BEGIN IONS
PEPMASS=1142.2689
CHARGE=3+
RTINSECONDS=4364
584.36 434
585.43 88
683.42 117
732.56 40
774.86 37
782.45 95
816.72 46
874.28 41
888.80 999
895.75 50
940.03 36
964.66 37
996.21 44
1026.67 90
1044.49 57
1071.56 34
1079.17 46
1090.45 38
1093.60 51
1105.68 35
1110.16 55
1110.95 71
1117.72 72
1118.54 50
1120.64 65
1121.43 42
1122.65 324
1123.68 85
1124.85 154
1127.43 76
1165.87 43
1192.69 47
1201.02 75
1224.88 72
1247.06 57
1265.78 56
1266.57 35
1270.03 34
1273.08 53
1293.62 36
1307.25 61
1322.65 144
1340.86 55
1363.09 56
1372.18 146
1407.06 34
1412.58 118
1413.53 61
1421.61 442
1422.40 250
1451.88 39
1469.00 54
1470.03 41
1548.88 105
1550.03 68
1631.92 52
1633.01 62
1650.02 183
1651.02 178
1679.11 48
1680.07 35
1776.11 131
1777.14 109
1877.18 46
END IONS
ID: VLSANKHGLSDPSEITPPIQAQDMIVVPSAPGR 90%
Chemical formula: C149H246N42O48S
Theoretical neutral mass: 3423.7820 Da
Precursor error: +0.8 ppm
Bond coverage: 9 of 32
Protein: Myomesin 2 (Myom2, Q14BI5)
Protein positions: 585-617
Fragment assignments:
  584.36 y6+
  585.43 y6+ isotope
  683.42 y7+
  732.56 b7-H2O+
  782.45 y8+
  888.80 y17++
  1026.67 y10+
  1105.68 b11-NH3+
  1122.65 b11+
  1265.78 b24++
  1322.65 b25++ or y13-H2O+
  1340.86 y13+
  1372.18 b26++
  1412.58 b27-H2O++
  1421.61 b27++
  1451.88 y14-NH3+
  1548.88 b15+ or b30++
  1631.92 b16-H2O+
  1650.02 b16+
  1651.02 b16+ isotope
  1776.11 y17+
  1777.14 y17+ isotope
  1877.18 y18+

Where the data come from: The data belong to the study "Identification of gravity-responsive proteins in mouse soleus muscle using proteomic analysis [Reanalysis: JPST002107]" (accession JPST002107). Material from Mus musculus was analysed. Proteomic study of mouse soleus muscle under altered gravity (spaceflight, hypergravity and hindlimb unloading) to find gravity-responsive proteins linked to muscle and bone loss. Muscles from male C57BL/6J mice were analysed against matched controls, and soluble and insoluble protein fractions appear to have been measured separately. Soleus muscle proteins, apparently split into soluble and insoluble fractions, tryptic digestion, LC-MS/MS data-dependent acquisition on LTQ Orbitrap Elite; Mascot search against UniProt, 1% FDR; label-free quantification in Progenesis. Recorded for this sample: strain: C57BL/6J; material: soleus muscle; treatment: hindlimb unloading. Protein digestion was performed with trypsin. Recorded on LTQ Orbitrap Elite. Fragment tolerance: 0.5 m/z.